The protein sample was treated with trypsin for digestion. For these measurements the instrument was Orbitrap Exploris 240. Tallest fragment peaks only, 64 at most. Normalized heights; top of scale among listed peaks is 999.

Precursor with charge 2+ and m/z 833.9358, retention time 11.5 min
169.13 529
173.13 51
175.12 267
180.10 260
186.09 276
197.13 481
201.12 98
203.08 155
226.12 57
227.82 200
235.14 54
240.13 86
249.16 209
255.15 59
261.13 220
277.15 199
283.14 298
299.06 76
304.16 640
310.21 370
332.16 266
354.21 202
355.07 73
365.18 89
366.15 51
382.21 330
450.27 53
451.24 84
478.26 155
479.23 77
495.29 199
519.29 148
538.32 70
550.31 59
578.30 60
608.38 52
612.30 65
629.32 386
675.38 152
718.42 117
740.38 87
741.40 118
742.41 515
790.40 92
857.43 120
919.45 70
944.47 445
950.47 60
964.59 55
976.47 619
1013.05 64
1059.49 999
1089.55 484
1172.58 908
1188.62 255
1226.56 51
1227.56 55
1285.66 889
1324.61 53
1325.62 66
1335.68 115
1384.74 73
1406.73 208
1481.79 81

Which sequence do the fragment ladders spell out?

The precursor at m/z 833.9358 with charge 2+ has a neutral mass of 1665.857 Da.

Reading from the C-terminal end, the y series starts at water plus a proton (19.018):
y1 175.12: +156.10 = R
y2 304.16: +129.04 = E
y ion 629.32: +325.16 = a gap that this step does not resolve
y ion 742.41: +113.09 = L/I
y ion 857.43: +115.02 = D
y ion 944.47: +87.04 = S
y ion 1059.49: +115.02 = D
y ion 1172.58: +113.09 = L/I
y ion 1285.66: +113.08 = L/I
y ion 1384.74: +99.08 = V
y ion 1481.79: +97.05 = P
Step from the final y ion to the whole peptide (MH+): 185.07 = a gap (could be A + N, or G + Q, in either order)

Series: b; read from: N-terminus; start: a proton (1.007):
b2 186.09: +185.08 = a gap (could be A + N, or G + Q, in either order)
b3 283.14: +97.05 = P
b4 382.21: +99.07 = V
b5 495.29: +113.08 = L/I
b6 608.38: +113.09 = L/I

Putting the steps together: (185.08 Da)PVLLDSDL(325.16 Da)ER. This is not a full sequence. L = Leu or Ile.

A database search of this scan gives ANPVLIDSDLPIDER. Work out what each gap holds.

185.08: AN, 185.080 by calculation
325.16: PID, 325.164 by calculation
Total: 1665.857 Da calculated, 1665.857 Da from the precursor.

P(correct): 99%
Fragment matches: 1059.49 (y9), 1172.58 (y10), 1285.66 (y11), 304.16 (y2), 169.13 (internal PV-CO), 742.41 (y6), 197.13 (internal PV), 944.47 (y8), 629.32 (y5), 310.21 (internal PVL), 382.21 (b4), 283.14 (b3), 186.09 (b2), 175.12 (y1), 354.21 (a4), 495.29 (b5), 478.26 (b5-NH3), 857.43 (y7), 741.40 (y13²⁺), 365.18 (b4-NH3), 1481.79 (y13), 1384.74 (y12), 538.32 (internal PVLID), 612.30 (y5-NH3), 255.15 (a3), 608.38 (b6)